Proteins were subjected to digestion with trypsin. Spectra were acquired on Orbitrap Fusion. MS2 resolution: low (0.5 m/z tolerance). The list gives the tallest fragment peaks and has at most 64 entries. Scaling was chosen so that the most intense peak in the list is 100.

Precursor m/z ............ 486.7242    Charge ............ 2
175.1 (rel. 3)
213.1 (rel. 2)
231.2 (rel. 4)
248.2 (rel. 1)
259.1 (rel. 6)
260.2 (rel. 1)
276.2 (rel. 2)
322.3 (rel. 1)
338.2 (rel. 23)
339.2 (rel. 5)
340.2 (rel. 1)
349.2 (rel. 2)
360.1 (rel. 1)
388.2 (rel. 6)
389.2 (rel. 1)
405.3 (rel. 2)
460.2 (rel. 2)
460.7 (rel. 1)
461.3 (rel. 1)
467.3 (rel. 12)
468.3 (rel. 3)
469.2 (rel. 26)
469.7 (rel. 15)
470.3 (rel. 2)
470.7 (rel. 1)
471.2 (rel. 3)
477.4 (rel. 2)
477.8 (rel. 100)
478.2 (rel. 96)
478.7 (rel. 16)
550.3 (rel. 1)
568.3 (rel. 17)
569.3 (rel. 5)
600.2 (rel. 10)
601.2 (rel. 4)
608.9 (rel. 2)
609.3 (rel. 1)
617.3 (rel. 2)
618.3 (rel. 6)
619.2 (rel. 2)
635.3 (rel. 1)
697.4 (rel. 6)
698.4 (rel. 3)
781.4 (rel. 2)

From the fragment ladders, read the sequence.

At charge 2+, a precursor m/z of 486.7242 gives a neutral mass of 971.434 Da.

y ladder, read from the C-terminal end, beginning with water plus a proton (19.018):
y1 175.1: +156.1 = R
y2 338.2: +163.1 = Y
y3 467.3: +129.1 = E
y4 568.3: +101.0 = T
y5 697.4: +129.1 = E
The whole peptide (MH+) lies 275.0 above the last y ion, matching a gap consistent with F + K/Q, or K/Q + M(+15.99)

Reading, N- to C-terminus: [275.0]ETEYR (unresolved stretches are given as masses).

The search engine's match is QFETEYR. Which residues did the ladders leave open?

- QF: calculated 275.127, observed 275.0
Calculated mass 971.435 Da; observed 971.434 Da.

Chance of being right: 99%
Fragment matches: 175.1 y1; 338.2 y2; 467.3 y3; 568.3 y4; 697.4 y5; 276.2 b2; 259.1 b2-NH3; 388.2 b3-NH3; 618.3 b5-NH3; 477.8 precursor-H2O++; 389.2 b3-NH3 isotope; 468.3 y3 isotope; 569.3 y4 isotope; 619.2 b5-NH3 isotope; 698.4 y5 isotope